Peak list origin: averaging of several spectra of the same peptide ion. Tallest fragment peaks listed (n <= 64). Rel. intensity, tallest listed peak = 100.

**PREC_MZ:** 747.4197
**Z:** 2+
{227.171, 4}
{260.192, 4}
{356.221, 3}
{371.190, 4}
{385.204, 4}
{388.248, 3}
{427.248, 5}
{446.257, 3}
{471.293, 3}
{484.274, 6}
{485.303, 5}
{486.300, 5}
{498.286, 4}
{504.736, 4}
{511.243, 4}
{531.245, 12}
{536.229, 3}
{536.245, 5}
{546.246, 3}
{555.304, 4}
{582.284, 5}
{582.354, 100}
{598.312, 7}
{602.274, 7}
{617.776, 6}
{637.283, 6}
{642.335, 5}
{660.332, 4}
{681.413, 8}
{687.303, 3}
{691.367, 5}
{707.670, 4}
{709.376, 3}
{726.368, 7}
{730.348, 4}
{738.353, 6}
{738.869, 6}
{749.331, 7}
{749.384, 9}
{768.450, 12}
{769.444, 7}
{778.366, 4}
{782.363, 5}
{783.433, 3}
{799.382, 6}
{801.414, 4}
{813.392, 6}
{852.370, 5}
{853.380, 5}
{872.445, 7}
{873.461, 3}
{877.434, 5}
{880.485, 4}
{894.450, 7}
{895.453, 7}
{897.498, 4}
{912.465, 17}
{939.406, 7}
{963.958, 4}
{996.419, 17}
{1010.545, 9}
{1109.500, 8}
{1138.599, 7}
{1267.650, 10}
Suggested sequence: ILEGANQSVPPQLK [0.99]
Chemical formula: C66H112N18O21; Cleavages seen: 10 of 13
Interpreted peaks: {"y2": 260.192, "y3": 388.248, "y4": 485.303, "y5": 582.354, "y6": 681.413, "y7": 768.450, "y9": 1010.545, "y11": 1138.599, "y12": 1267.650, "b2": 227.171, "b3": 356.221, "b5": 484.274, "b6": 598.312, "b7": 726.368, "b8": 813.392, "b9": 912.465, "b9-18": 894.450, "b9-17": 895.453, "int LEGA": 371.190, "y7 isotope": 769.444}

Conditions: Species of origin: Zea mays. The fragmentation method was CID.